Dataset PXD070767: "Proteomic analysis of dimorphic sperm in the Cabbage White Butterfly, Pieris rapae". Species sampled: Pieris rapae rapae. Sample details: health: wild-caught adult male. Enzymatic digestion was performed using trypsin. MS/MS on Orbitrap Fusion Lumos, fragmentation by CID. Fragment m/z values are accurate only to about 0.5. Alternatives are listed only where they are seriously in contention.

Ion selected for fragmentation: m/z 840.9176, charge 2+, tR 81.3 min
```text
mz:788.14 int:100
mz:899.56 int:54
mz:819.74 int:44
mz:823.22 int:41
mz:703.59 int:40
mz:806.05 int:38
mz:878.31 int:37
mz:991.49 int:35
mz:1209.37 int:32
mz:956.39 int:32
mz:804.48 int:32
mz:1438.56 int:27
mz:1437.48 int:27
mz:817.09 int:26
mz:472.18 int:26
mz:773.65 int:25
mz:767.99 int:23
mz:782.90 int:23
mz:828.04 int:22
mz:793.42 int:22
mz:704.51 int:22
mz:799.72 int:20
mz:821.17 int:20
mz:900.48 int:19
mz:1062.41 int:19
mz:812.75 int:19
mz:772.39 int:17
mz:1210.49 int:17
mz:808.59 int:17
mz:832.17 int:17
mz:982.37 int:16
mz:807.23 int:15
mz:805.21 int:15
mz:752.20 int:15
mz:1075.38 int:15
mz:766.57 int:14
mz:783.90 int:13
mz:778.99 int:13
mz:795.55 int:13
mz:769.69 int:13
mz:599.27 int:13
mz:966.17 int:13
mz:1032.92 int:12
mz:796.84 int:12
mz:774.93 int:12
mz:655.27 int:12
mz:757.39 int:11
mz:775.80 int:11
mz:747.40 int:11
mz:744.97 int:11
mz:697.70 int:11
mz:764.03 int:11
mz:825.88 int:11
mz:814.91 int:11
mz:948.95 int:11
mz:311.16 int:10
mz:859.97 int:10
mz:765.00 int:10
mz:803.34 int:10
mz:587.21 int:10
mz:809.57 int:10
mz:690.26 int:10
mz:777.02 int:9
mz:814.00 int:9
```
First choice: [Gln->pyro-Glu]-QFISC[Carbamidomethyl]AIYKDVEPK
Probability: 0.99
Calculated mass: 1679.8229 Da; Precursor mass error: -1.3 ppm; Bonds covered: 7 of 13; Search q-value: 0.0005; Neutral mass: 1679.821 Da; Order not fixed by the main ion series: Q1-C5, V11-E12, P13-K14
What each peak is: y4 472.18, y5 587.21, b6 690.26, b7 803.34, y7 878.31, b8 966.17, y8 991.49, y9 1062.41, b10 1209.37, b10 M+1 1210.49, b12 1437.48, b12 M+1 1438.56